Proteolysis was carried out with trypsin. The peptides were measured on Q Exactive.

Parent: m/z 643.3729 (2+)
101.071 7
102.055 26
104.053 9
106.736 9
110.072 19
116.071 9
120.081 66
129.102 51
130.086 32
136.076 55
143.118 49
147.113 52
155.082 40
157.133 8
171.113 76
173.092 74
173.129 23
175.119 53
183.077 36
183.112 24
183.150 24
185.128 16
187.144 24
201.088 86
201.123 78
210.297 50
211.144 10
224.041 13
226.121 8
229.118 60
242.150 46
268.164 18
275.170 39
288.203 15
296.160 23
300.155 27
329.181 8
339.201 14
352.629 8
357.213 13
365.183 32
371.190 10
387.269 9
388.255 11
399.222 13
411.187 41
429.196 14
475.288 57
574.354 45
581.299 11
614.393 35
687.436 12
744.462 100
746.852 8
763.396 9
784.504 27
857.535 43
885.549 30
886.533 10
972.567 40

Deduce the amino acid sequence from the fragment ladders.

The precursor ion (m/z 643.3729, charge 2+) has a neutral mass of 1284.731 Da.

y ladder, read from the C-terminal end, beginning with water plus a proton (19.018):
y1 147.113: +128.095 = K
y? 275.170: +128.057 = tentatively Q, or A + G, order unknown
y? 388.255: +113.085 = L/I
y? 475.288: +87.033 = S
y? 574.354: +99.066 = V
y? 687.436: +113.082 = L/I
y? 744.462: +57.026 = G
y? 857.535: +113.073 = L/I
y? 972.567: +115.032 = D
Remainder from the last y ion to MH+: 313.17 = a gap, not read here

Starting from a proton (1.007), the b series reads from the N-terminus:
b2 201.088: +200.081 = tentatively A + E, or C + P, order unknown
b4 429.196: +228.108 = tentatively D + L/I, or E + V, or M + P, order unknown

Given the precursor mass, the b ion at 201.088 and the y ion at 972.567 break bonds that are 113.09 apart: L/I

The steps fix <gap 200.081>LDLGLVSL<gap 128.057>K, where a mass stands for residues that they leave open. I and L are not distinguished.

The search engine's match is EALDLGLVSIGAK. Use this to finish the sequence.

EA accounts for the 200.081 gap (calc. 200.080).
GA accounts for the 128.057 gap (calc. 128.059).
Its calculated mass is 1284.729 Da, and the precursor gives 1284.731.

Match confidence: 0.99
Assignments:
mz,ion
102.055,a1+
129.102,y1-H2O+
130.086,y1-NH3+
143.118,internal-LG-CO
147.113,y1+
157.133,internal-AL-CO
171.113,internal-LG
173.092,a2+
183.077,b2-H2O+
185.128,internal-AL
201.088,b2+
201.123,y2-NH3+
229.118,internal-LD
242.150,internal-IGA
275.170,y3+
296.160,b3-H2O+
300.155,internal-ALD
329.181,internal-SIGA
357.213,internal-GLVS
388.255,y4+
399.222,internal-LDLG
411.187,b4-H2O+
429.196,b4+
475.288,y5+
574.354,y6+
581.299,b6-H2O+
687.436,y7+
744.462,y8+
857.535,y9+
972.567,y10+